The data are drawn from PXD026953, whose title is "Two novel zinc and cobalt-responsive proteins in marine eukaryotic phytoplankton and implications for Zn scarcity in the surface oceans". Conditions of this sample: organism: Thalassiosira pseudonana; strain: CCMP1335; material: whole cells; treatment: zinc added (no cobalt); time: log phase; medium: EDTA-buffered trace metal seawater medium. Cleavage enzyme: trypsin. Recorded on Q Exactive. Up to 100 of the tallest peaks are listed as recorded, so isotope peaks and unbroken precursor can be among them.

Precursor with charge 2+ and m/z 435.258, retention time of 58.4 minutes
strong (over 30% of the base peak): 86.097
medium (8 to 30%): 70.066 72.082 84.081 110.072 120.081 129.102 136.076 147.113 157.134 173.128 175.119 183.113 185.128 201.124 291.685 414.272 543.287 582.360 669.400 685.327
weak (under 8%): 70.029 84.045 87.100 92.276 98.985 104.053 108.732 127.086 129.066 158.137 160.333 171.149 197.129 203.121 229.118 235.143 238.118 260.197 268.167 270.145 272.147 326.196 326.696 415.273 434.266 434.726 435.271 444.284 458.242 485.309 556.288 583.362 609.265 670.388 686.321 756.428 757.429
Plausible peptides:
1. LSSPAPGIK [0.99]
Chemical formula: C39H68N10O12 | Backbone bonds with an ion: 7 of 8 | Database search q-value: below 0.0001 | Precursor neutral mass: 868.501 Da
Annotated peaks:
70.066	imm(P)
84.081	imm(K-NH3)
86.097	imm(L/I)
87.100	imm(L/I) isotope
129.102	y1-H2O+
147.113	y1+
173.128	a2+
183.113	b2-H2O+
201.124	b2+
260.197	y2+
268.167	int PGI
270.145	b3-H2O+
291.685	y6++
326.196	y7-H2O++
326.696	y7-H2O++ isotope
414.272	y4+
415.273	y4+ isotope
485.309	y5+
582.360	y6+
583.362	y6+ isotope
669.400	y7+
756.428	y8+
757.429	y8+ isotope